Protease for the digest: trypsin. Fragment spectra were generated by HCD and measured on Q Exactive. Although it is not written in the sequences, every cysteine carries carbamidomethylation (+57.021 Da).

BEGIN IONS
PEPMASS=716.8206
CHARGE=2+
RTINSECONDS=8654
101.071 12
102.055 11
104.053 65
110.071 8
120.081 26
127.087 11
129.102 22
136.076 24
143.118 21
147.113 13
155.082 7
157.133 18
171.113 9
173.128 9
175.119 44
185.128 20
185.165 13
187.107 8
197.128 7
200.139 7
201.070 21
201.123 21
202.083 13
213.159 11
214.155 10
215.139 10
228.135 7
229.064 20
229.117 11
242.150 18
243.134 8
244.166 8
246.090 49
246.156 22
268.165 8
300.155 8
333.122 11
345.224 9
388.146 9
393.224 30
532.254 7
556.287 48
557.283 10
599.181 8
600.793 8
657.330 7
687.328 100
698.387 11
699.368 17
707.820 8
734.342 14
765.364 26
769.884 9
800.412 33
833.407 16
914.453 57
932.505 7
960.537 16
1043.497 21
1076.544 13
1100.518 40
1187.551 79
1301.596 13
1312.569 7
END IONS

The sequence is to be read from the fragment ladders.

The uncharged mass of the precursor at m/z 716.8206 (2+) is 1431.627 Da.

y series from the C-terminal end, starting value H2O + H+ (19.018):
y1 175.119: +156.101 = R
y2 246.156: +71.037 = A
y3 393.224: +147.068 = F
y4 556.287: +163.063 = Y
y5 687.328: +131.041 = M
y6 800.412: +113.084 = L/I
y7 914.453: +114.041 = N
y8 1043.497: +129.044 = E
y9 1100.518: +57.021 = G
y10 1187.551: +87.033 = S
y11 1301.596: +114.045 = N
Between the last y ion and the whole peptide (MH+): 131.04 = M

With a proton (1.007) as the starting point, the b ladder from the N-terminus reads:
b2 246.090: +245.083 = a gap that may be M + N (this step gives no order)
b3 333.122: +87.032 = S

For the matched peptide, MNSGENIMYFAR, the calculated mass is 1431.628 Da. The steps do not tell L from I, so the letters chosen there are not shown by the ladders.

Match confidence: 0.99
Annotation: 687.328 -> y5; 1187.551 -> y10; 104.053 -> immonium M; 914.453 -> y7; 246.090 -> b2; 556.287 -> y4; 175.119 -> y1; 1100.518 -> y9; 800.412 -> y6; 393.224 -> y3; 120.081 -> immonium F; 136.076 -> immonium Y; 246.156 -> y2; 1043.497 -> y8; 229.064 -> b2-NH3; 1301.596 -> y11; 202.083 -> internal NS; 333.122 -> b3; 102.055 -> immonium E; 388.146 -> internal NSGE; 707.820 -> prec-H2O++; 200.139 -> internal NI-CO; 228.135 -> internal NI